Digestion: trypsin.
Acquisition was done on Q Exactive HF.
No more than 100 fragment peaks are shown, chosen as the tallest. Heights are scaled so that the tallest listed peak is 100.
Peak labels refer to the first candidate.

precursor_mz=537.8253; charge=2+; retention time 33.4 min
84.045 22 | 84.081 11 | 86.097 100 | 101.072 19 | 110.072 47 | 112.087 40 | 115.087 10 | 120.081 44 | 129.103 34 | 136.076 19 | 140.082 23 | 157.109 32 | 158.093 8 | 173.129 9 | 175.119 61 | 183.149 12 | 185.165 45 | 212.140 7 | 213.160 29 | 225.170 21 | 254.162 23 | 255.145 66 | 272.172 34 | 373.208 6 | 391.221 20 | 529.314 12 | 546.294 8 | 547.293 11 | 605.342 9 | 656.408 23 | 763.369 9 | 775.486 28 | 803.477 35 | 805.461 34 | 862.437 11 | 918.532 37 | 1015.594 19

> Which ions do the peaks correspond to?
175.119 [y1 +R] | 272.172 [y2 +P] | 605.342 [y5 +VSF] | 805.461 [y7 +TV] | 918.532 [y8 +I] | 656.408 [b6] | 803.477 [b7 +F] | 157.109 [y1-18] | 158.093 [y1-17] | 254.162 [y2-18] | 255.145 [y2-17] | 775.486 [a7] | 529.314 [p-17^2+] | 86.097 [imm L/I] | 112.087 [imm R-17] | 120.081 [imm F]

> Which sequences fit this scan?
- RITVVSFPR (99%)